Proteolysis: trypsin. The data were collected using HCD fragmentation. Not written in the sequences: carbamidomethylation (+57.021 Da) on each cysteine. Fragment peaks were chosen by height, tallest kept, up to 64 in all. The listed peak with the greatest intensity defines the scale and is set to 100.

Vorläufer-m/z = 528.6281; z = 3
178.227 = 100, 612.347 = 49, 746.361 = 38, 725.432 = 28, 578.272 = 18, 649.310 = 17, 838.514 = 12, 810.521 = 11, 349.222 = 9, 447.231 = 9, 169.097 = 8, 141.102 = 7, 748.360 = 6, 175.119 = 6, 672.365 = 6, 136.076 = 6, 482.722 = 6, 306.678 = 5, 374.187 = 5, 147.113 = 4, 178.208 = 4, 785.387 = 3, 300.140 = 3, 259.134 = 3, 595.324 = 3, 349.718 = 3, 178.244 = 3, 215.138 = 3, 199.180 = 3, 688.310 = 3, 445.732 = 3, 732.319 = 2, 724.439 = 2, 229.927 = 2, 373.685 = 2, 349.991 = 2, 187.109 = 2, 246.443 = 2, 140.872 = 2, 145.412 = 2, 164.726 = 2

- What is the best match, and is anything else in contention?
  LLRNDILPAMASNR
Match confidence: very strong, 99%

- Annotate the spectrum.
  - internal PA-28, 141.102
- internal PA, 169.097
- y_1, 175.119
- a_2, 199.180
- internal PAM, 300.140
- b_5^2+, 306.678
- y_7^2+, 373.685
- y_4, 447.231
- y_5, 578.272
- b_5-17, 595.324
- b_5, 612.347
- y_6, 649.310
- b_6, 725.432
- y_7, 746.361
- a_7, 810.521
- b_7, 838.514

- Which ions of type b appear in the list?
  b5, b6 and b7.